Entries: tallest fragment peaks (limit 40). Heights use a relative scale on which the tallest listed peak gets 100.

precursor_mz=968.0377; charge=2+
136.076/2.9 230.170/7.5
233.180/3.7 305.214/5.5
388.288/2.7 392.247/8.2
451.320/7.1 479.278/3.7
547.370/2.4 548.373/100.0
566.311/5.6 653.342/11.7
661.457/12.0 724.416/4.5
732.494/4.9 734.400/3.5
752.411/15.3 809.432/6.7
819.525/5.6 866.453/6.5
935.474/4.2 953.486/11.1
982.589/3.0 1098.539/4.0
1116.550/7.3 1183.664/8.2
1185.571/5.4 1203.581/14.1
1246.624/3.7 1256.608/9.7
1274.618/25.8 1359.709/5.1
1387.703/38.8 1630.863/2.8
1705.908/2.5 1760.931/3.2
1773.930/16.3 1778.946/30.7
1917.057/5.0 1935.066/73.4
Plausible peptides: {"[TMTpro]-SSSSVGGSYSALPK[TMTpro]": 0.99}
Mass error: +0.1 ppm
Intensity explained: 84%
Backbone bonds with an ion: 13 of 13
Measured neutral mass: 1934.061 Da
Peak annotations: 136.08 -> immonium Y, 305.21 -> intact tag, 392.25 -> b1, 451.32 -> y1, 479.28 -> b2, 548.37 -> y2, 566.31 -> b3, 653.34 -> b4, 661.46 -> y3, 724.42 -> a5, 732.49 -> y4, 734.40 -> b5-H2O, 752.41 -> b5, 809.43 -> b6, 819.53 -> y5, 866.45 -> b7, 935.47 -> b8-H2O, 953.49 -> b8, 982.59 -> y6, 1098.54 -> b9-H2O, 1116.55 -> b9, 1183.66 -> y9, 1185.57 -> b10-H2O, 1203.58 -> b10, 1246.62 -> a11, 1256.61 -> b11-H2O, 1274.62 -> b11, 1359.71 -> a12, 1387.70 -> b12, 1935.07 -> precursor

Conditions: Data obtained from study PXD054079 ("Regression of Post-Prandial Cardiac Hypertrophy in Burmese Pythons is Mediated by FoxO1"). The sample derives from Python bivittatus. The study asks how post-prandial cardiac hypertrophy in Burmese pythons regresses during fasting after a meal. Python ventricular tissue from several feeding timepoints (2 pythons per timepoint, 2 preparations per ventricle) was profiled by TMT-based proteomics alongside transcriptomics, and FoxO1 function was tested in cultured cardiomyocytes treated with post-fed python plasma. Experimental condition: material: heart ventricle tissue; mixed: pooled feeding timepoints (TMT multiplex). The protease used was trypsin. The instrument used was Q Exactive HF-X. Fragments with a clear isotope pattern were recalculated as singly charged ions.